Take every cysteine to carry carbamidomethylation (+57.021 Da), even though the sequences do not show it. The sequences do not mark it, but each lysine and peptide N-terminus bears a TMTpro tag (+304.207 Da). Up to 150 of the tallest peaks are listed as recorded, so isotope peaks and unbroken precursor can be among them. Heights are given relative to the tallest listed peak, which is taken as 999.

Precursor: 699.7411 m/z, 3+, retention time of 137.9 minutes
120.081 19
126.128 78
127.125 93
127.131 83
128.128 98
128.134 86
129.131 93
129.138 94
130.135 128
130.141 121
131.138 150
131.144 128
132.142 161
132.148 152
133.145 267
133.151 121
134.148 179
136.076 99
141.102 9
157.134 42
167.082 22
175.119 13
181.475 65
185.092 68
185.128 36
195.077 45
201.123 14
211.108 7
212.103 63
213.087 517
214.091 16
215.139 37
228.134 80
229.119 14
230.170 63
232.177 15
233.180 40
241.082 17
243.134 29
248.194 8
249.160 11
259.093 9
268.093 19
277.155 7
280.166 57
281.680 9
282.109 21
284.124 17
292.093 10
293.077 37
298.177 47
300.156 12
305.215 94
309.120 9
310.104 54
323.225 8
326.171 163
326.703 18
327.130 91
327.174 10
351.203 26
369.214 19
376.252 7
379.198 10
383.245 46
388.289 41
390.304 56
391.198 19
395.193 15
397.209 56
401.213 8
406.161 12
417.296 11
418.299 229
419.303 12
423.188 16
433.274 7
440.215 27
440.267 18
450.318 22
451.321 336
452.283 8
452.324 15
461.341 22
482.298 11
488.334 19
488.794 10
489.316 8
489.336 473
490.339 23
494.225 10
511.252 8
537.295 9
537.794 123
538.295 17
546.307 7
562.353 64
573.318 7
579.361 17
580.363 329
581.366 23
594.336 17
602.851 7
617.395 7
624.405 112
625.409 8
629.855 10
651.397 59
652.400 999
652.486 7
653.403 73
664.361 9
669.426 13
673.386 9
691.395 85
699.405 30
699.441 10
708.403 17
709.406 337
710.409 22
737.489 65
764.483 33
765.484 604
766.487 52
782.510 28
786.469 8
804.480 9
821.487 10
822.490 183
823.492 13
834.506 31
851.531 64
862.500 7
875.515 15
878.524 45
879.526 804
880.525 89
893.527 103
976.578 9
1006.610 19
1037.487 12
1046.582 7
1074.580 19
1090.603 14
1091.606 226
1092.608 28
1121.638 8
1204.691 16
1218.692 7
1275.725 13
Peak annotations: 451.321 is y1; 580.363 is y2; 709.406 is y3; 822.490 is y4; 893.527 is y5; 1006.610 is y6; 1121.638 is y7; 1218.692 is y8; 418.299 is b1; 489.336 is b2; 652.400 is b3; 765.484 is b4; 879.526 is b5; 976.578 is b6; 1091.606 is b7; 1204.691 is b8; 1275.725 is b9; 562.353 is y2-H2O; 281.680 is y2-H2O(2+); 691.395 is y3-H2O; 804.480 is y4-H2O; 875.515 is y5-H2O; 862.500 is b5-NH3; 1074.580 is b7-NH3; 390.304 is a1; 461.341 is a2; 624.405 is a3; 737.489 is a4; 851.531 is a5; 157.134 is int LA-CO; 185.092 is int PD-CO; 185.128 is int LA; 201.123 is int DL-CO; 212.103 is int NP; 213.087 is int PD; 215.139 is int LE-CO; 228.134 is int IN; 229.119 is int DL; 241.082 is int EE-H2O; 243.134 is int LE; 249.160 is int YI-CO; 259.093 is int EE; 277.155 is int YI; 300.156 is int DLA; 326.171 is int PDL; 327.130 is int NPD; 391.198 is int YIN; 397.209 is int PDLA; 440.215 is int INPD; 136.076 is immonium Y; 305.215 is cleaved tag; 126.128 is tag reporter; 127.125 is tag reporter; 127.131 is tag reporter; 128.128 is tag reporter; 128.134 is tag reporter; 129.131 is tag reporter; 129.138 is tag reporter; 130.135 is tag reporter; 130.141 is tag reporter; 131.138 is tag reporter; 131.144 is tag reporter; 132.142 is tag reporter; 132.148 is tag reporter; 133.145 is tag reporter; 133.151 is tag reporter; 134.148 is tag reporter; 214.091 is int PD iso1; 327.174 is int PDL iso1; 419.303 is b1 iso1; 452.324 is y1 iso1; 490.339 is b2 iso1; 581.366 is y2 iso1; 625.409 is a3 iso1; 653.403 is b3 iso1; 710.409 is y3 iso1; 766.487 is b4 iso1; 823.492 is y4 iso1; 880.525 is b5 iso1; 1092.608 is b7 iso1
Possible peptides:
- LAYINPDLALEEK - almost certain, 99%
Modifications: only the fixed ones; Elemental formula: C84[13C]14H159N17[15N]4O28; Precursor error: +0.0 ppm; Explained intensity: 86%; Cleavages seen: 12 of 12; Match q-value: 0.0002; Measured neutral mass: 2096.201 Da; Residues whose order the peaks leave open: none

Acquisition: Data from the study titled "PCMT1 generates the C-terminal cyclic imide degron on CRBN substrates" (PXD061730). Species listed for the study: Homo sapiens and Mus musculus. Proteins were cut into peptides with trypsin. Recorded with HCD fragmentation (instrument: Orbitrap Eclipse).